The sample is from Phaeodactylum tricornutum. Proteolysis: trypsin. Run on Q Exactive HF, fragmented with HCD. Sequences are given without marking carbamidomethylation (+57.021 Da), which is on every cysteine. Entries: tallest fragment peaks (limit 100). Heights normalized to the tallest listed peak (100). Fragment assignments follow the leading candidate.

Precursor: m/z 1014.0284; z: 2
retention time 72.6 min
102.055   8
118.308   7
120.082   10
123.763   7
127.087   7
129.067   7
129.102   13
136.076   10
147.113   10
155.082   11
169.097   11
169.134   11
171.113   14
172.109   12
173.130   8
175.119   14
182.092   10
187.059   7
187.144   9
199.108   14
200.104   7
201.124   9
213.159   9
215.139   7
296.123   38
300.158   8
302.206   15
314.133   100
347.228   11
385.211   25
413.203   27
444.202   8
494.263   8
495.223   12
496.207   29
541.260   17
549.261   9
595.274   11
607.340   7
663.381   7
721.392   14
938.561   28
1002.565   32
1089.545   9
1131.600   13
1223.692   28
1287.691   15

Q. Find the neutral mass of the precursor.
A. 2026.042 Da [(m/z − 1.00728) × 2].

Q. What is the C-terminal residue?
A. Lysine, written K.

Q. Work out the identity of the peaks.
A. 147.113 is y(1) +K, 347.228 is y(3) +SL, 494.263 is y(4) +M[Oxidation], 607.340 is y(5) +L, 721.392 is y(6) +N, 1002.565 is y(9) +PAI, 1131.600 is y(10) +E, 1287.691 is y(12) +GV, 200.104 is b(2) +QA, 129.102 is y(1)-H2O, 938.561 is y(9)-CH4SO, 1223.692 is y(12)-CH4SO, 182.092 is b(2)-H2O, 495.223 is b(5)-H2O, 496.207 is b(5)-NH3, 595.274 is b(6)-NH3, 172.109 is a(2), 296.123 is internal PTD-H2O, 314.133 is internal PTD, 413.203 is internal PTDV, 541.260 is internal PTDVQ, 102.055 is imm E

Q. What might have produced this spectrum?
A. QAPTDVQGVEPAINLM[Oxidation]SLK - confident, 99%

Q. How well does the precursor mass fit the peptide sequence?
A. Compared with the calculated m/z (1014.0275), the error amounts to +0.9 ppm.